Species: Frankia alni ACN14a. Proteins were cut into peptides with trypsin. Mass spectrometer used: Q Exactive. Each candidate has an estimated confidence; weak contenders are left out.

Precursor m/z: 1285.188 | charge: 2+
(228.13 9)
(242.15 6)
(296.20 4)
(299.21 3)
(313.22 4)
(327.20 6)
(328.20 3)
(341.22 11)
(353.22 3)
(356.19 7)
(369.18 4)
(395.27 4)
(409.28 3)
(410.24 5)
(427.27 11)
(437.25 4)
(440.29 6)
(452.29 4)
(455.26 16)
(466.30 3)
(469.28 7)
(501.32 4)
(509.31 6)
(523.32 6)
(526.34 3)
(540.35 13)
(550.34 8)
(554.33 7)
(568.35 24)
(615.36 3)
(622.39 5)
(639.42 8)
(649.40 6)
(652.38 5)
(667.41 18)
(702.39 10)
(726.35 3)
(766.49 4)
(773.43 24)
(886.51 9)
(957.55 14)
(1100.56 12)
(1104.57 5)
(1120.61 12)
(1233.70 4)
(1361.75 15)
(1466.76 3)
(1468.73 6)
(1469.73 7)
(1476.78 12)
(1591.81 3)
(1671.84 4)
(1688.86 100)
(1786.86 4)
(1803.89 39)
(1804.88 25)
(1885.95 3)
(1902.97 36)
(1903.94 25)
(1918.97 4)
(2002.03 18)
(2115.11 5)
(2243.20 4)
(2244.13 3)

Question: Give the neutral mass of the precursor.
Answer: In daltons, 2568.361, from (m/z − 1.00728) × 2.

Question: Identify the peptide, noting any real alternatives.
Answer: {"GGLVGALVVDPDDQLYAIASNGGVLR": "99%"}

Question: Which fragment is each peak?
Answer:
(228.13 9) b3
(242.15 6) internal-QL
(296.20 4) n/a
(299.21 3) a4
(313.22 4) n/a
(327.20 6) b4
(328.20 3) n/a
(341.22 11) internal-LVGA
(353.22 3) n/a
(356.19 7) n/a
(369.18 4) n/a
(395.27 4) n/a
(409.28 3) n/a
(410.24 5) n/a
(427.27 11) y4-NH3
(437.25 4) b6-H2O
(440.29 6) n/a
(452.29 4) n/a
(455.26 16) b6
(466.30 3) n/a
(469.28 7) n/a
(501.32 4) y5
(509.31 6) n/a
(523.32 6) n/a
(526.34 3) n/a
(540.35 13) a7
(550.34 8) b7-H2O
(554.33 7) n/a
(568.35 24) b7
(615.36 3) y6
(622.39 5) n/a
(639.42 8) a8
(649.40 6) b8-H2O
(652.38 5) n/a
(667.41 18) b8
(702.39 10) y7
(726.35 3) n/a
(766.49 4) b9
(773.43 24) y8
(886.51 9) y9
(957.55 14) y10
(1100.56 12) n/a
(1104.57 5) n/a
(1120.61 12) y11
(1233.70 4) y12
(1361.75 15) y13
(1466.76 3) n/a
(1468.73 6) n/a
(1469.73 7) n/a
(1476.78 12) y14
(1591.81 3) y15
(1671.84 4) y16-NH3
(1688.86 100) y16
(1786.86 4) y17-NH3
(1803.89 39) y17
(1804.88 25) n/a
(1885.95 3) n/a
(1902.97 36) y18
(1903.94 25) n/a
(1918.97 4) n/a
(2002.03 18) y19
(2115.11 5) y20
(2243.20 4) n/a
(2244.13 3) n/a

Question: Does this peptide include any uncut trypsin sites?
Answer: Missed sites: 0.

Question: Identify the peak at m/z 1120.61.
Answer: Ion y11 is the peak at m/z 1120.61: the last 11 residues (YAIASNGGVLR), charge 1+.

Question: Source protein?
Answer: DNA gyrase subunit A (gyrA, Q0RUP1), residues 759 to 784.